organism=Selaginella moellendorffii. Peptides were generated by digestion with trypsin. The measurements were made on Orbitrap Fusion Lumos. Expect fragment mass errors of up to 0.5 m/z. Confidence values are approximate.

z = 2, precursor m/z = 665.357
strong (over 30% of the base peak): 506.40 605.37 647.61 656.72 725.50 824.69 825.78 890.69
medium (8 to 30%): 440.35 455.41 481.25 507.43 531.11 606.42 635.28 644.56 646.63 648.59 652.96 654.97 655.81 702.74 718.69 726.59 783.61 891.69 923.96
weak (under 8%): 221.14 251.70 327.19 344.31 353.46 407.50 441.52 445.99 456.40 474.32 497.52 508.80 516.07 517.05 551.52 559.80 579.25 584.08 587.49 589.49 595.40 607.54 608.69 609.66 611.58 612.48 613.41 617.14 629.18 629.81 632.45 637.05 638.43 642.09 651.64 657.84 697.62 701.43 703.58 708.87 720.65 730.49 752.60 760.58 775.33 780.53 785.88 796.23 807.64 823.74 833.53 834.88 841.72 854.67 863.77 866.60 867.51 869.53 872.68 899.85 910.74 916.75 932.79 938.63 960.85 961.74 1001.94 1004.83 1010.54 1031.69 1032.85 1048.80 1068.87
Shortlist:
* (ac)-GLNLGDIVPDFK (0.98)
Molecular formula: C61H96N14O19
Share of listed intensity explained: 48%
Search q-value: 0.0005
Precursor neutral mass: 1328.699 Da
Residues the ladder does not order: G1-N3, P9-K12
Peak assignments: 506.40 = y(4); 605.37 = y(5) +V; 718.69 = y(6) +I; 833.53 = y(7) +D; 890.69 = y(8) +G; 327.19 = b(3) +(ac)-GLN; 440.35 = b(4) +L; 497.52 = b(5) +G; 612.48 = b(6) +D; 725.50 = b(7) +I; 824.69 = b(8) +V; 595.40 = b(6)-NH3; 656.72 = precursor-H2O++; 507.43 = y(4) M+1; 606.42 = y(5) M+1; 726.59 = b(7) M+1; 825.78 = b(8) M+1; 891.69 = y(8) M+1